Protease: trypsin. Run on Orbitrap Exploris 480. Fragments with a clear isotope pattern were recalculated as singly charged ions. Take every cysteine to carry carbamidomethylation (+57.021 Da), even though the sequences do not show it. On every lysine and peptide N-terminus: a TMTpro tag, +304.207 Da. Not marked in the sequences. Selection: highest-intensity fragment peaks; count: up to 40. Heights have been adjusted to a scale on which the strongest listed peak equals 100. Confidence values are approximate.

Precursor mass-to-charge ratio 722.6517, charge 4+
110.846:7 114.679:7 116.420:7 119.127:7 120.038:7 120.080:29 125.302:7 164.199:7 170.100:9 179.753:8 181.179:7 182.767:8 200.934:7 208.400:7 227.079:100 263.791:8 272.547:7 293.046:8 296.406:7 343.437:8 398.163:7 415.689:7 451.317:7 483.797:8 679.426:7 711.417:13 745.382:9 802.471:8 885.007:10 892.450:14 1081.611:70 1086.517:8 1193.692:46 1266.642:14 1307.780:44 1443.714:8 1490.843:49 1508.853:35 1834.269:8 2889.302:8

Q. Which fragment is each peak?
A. 745.382 = y6; 892.450 = y7; 1266.642 = y10; 483.797 = b3^2+; 1081.611 = b4; 1307.780 = b6; 711.417 = b7^2+; 1508.853 = b8; 885.007 = b10^2+; 1490.843 = b8-18; 802.471 = b9-18^2+; 120.080 = immonium F

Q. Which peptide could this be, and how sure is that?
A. NKDDIINSIFVQFEQEIAR
Chance of being right: 0.99

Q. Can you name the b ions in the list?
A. b3, b4, b6, b7, b8 and b10.

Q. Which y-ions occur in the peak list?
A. y6, y7 and y10.

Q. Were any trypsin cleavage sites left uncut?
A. The count is 1, after K2.

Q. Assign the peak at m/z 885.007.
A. The peak at m/z 885.007 is the ion b10^2+, which here means the first 10 residues (NKDDIINSIF), charge 2+.